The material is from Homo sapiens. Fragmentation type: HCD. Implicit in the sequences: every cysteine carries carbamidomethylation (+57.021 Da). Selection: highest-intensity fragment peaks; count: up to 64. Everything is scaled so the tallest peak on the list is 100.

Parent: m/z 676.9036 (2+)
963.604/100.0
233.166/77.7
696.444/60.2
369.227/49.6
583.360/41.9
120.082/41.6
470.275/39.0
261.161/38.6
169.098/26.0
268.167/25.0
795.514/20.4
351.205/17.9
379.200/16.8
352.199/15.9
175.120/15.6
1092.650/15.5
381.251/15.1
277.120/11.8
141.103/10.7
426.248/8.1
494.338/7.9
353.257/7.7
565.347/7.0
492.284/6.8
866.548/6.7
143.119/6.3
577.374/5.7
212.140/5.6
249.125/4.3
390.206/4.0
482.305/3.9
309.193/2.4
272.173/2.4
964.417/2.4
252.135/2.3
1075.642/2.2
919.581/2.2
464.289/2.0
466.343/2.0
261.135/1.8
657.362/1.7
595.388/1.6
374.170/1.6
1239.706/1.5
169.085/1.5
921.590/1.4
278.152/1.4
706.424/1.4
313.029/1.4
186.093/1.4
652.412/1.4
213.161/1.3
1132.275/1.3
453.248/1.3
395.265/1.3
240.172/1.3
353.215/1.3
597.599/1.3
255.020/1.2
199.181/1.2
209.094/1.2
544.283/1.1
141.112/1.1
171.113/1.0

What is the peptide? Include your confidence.
IFEPAVLLTPPR - 99%

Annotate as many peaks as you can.
175.120 -> y1 | 272.173 -> y2 | 369.227 -> y3 | 470.275 -> y4 | 583.360 -> y5 | 696.444 -> y6 | 795.514 -> y7 | 866.548 -> y8 | 963.604 -> y9 | 482.305 -> y9++ | 1092.650 -> y10 | 1239.706 -> y11 | 261.161 -> b2 | 390.206 -> b3 | 657.362 -> b6 | 352.199 -> y3-NH3 | 453.248 -> y4-NH3 | 565.347 -> y5-H2O | 233.166 -> a2 | 141.103 -> internal PA-CO | 143.119 -> internal AV-CO | 169.098 -> internal PA | 171.113 -> internal AV | 213.161 -> internal VL | 249.125 -> internal FE-CO | 268.167 -> internal PAV | 277.120 -> internal FE | 374.170 -> internal FEP | 381.251 -> internal PAVL | 494.338 -> internal PAVLL | 595.388 -> internal PAVLLT | 120.082 -> immonium F

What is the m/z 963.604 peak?
The peak at m/z 963.604 is the ion y9, which here means the last 9 residues (PAVLLTPPR), charge 1+.

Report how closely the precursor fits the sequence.
Using the theoretical m/z of 676.9005, one obtains an error of +4.6 ppm.

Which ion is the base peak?
Ion: y9. m/z: 963.604. Corresponds to the last 9 residues (PAVLLTPPR), charge 1+.

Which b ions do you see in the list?
b2, b3 and b6.